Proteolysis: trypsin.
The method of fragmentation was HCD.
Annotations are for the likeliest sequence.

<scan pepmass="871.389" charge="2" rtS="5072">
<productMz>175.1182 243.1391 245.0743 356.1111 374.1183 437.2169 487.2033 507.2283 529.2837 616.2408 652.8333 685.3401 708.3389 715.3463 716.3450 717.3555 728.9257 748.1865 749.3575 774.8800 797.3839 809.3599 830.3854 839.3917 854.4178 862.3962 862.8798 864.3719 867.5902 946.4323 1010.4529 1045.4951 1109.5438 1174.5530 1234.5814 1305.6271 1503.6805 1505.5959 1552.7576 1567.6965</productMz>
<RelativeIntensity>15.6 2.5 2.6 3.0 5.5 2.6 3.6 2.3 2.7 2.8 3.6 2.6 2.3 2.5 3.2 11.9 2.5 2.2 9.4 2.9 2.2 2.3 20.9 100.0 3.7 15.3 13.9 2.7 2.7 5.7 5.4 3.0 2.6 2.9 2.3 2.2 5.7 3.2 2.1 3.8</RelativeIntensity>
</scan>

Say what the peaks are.
175.1182 (y1+ +R); 437.2169 (y3+ +FD); 797.3839 (y6+ +GM[Oxidation]R); 749.3575 (y12++); 245.0743 (b2+ +ED); 374.1183 (b3+ +E); 487.2033 (b4+ +L); 616.2408 (b5+ +E); 1010.4529 (y8-NH3+); 717.3555 (y12-CH4SO++); 356.1111 (b3-H2O+); 839.3917 (parent-CH4SO++); 862.3962 (parent-H2O++); 862.8798 (parent-NH3++)

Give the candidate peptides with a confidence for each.
EDELEVTEGM[Oxidation]RFDR
Estimated confidence: 99%